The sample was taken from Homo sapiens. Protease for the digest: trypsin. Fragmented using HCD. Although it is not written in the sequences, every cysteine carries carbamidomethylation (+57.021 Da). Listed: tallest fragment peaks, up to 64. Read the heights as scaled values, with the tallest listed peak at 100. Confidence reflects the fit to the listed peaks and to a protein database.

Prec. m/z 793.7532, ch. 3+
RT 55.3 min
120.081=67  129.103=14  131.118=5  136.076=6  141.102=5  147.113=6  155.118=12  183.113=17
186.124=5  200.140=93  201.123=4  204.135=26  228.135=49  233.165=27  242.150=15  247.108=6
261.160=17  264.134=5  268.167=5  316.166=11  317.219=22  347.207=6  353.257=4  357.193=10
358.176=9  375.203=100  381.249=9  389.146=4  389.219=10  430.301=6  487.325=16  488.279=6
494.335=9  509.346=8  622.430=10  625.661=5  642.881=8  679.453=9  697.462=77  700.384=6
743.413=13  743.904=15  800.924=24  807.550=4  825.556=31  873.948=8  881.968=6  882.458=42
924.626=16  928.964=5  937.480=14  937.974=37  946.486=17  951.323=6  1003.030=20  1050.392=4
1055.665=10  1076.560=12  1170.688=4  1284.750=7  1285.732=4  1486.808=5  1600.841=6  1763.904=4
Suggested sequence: NLFLQYNSDNN(deam)MVKPLGLLGK
Reliability: 0.85
Also possible: NLFLQYNSDN(deam)NMVKPLGLLGK 0.10
The fragments leave the site open.
PTMs: deamidation on N11
Monoisotopic mass: 2378.2304 Da
Precursor error: +3.1 ppm
From protein: Retinoic acid early transcript 1E (RAET1E, Q8TD07)
Location: 59-79
Species: Homo sapiens
Measured neutral mass: 2378.238 Da
Order not shown by the fragments: N1-L2, D9-N10, P15-L16
Explained peaks, taking the likeliest candidate:
y_1	147.11
y_2	204.14
y_3	317.22
y_4	430.30
y_5	487.33
y_7	697.46
y_8	825.56
y_9	924.63
y_10	1055.67
y_11	1170.69
y_13²⁺	700.38
y_14	1486.81
y_14²⁺	743.90
y_15	1600.84
y_15²⁺	800.92
y_16	1763.90
y_16²⁺	882.46
y_17²⁺	946.49
y_18²⁺	1003.03
y_19²⁺	1076.56
b_2	228.14
b_3	375.20
y_1-H2O	129.10
y_2-H2O	186.12
y_16-NH3²⁺	873.95
y_17-H2O²⁺	937.48
b_3-H2O	357.19
b_3-NH3	358.18
a_2	200.14
a_3	347.21
int LF-CO	233.17
int LQ	242.15
int LF	261.16
int PLG	268.17
int PLGL	381.25
int FLQ	389.22
int PLGLL	494.34
Imm-F	120.08
Imm-Y	136.08